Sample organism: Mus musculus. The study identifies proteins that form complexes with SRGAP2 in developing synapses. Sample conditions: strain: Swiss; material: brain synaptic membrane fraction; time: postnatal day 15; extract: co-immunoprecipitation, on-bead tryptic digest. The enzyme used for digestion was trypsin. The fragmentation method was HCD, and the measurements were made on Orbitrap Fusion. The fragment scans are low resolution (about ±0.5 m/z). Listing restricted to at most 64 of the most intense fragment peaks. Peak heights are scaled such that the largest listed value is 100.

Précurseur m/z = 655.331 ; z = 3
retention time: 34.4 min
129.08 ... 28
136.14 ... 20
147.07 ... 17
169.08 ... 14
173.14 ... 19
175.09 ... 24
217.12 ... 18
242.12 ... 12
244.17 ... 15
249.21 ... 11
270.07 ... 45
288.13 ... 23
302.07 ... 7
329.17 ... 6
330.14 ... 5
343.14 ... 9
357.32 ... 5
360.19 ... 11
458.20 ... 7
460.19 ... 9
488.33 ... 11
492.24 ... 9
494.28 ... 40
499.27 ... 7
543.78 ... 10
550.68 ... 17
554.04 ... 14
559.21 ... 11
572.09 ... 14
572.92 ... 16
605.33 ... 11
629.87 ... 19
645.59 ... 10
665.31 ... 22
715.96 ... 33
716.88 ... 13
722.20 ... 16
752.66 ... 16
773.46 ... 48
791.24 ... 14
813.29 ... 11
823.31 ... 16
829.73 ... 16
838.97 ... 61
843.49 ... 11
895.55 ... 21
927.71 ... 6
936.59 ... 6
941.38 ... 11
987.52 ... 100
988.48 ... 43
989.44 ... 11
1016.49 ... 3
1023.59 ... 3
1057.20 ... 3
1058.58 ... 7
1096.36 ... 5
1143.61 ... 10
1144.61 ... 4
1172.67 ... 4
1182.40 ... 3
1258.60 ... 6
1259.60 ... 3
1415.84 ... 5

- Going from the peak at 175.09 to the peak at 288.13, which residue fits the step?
  Delta = 113.04; match: leucine or isoleucine (L/I) (residue mass 113.08).

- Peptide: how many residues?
  Length: 19 residues.

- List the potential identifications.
  SSLMDTADGVPVNSRVSTK 99%

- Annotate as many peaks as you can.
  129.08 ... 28 [y1-H2O+]
136.14 ... 20 [?]
147.07 ... 17 [y1+]
169.08 ... 14 [?]
173.14 ... 19 [?]
175.09 ... 24 [b2+]
217.12 ... 18 [?]
242.12 ... 12 [?]
244.17 ... 15 [?]
249.21 ... 11 [?]
270.07 ... 45 [b3-H2O+]
288.13 ... 23 [b3+]
302.07 ... 7 [?]
329.17 ... 6 [?]
330.14 ... 5 [?]
343.14 ... 9 [?]
357.32 ... 5 [?]
360.19 ... 11 [?]
458.20 ... 7 [?]
460.19 ... 9 [?]
488.33 ... 11 [?]
492.24 ... 9 [?]
494.28 ... 40 [y9++]
499.27 ... 7 [?]
543.78 ... 10 [y10++]
550.68 ... 17 [?]
554.04 ... 14 [?]
559.21 ... 11 [?]
572.09 ... 14 [?]
572.92 ... 16 [?]
605.33 ... 11 [?]
629.87 ... 19 [y12++]
645.59 ... 10 [?]
665.31 ... 22 [y13++]
715.96 ... 33 [y14++]
716.88 ... 13 [?]
722.20 ... 16 [?]
752.66 ... 16 [?]
773.46 ... 48 [y15++]
791.24 ... 14 [y7+]
813.29 ... 11 [?]
823.31 ... 16 [?]
829.73 ... 16 [?]
838.97 ... 61 [y16++]
843.49 ... 11 [?]
895.55 ... 21 [y17++]
927.71 ... 6 [?]
936.59 ... 6 [?]
941.38 ... 11 [?]
987.52 ... 100 [y9+]
988.48 ... 43 [y9+ M+1]
989.44 ... 11 [?]
1016.49 ... 3 [?]
1023.59 ... 3 [?]
1057.20 ... 3 [?]
1058.58 ... 7 [?]
1096.36 ... 5 [?]
1143.61 ... 10 [y11+]
1144.61 ... 4 [y11+ M+1]
1172.67 ... 4 [?]
1182.40 ... 3 [?]
1258.60 ... 6 [y12+]
1259.60 ... 3 [y12+ M+1]
1415.84 ... 5 [?]

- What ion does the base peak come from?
  m/z 987.52, ion y9+, the last 9 residues (PVNSRVSTK), charge 1+.

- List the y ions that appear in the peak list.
  y1, y7, y9, y10, y11, y12, y13, y14, y15, y16 and y17.

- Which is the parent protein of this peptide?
  Disco-interacting protein 2 homolog B (Dip2b, Q3UH60), residues 255 to 273.

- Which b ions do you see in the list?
  b2 and b3.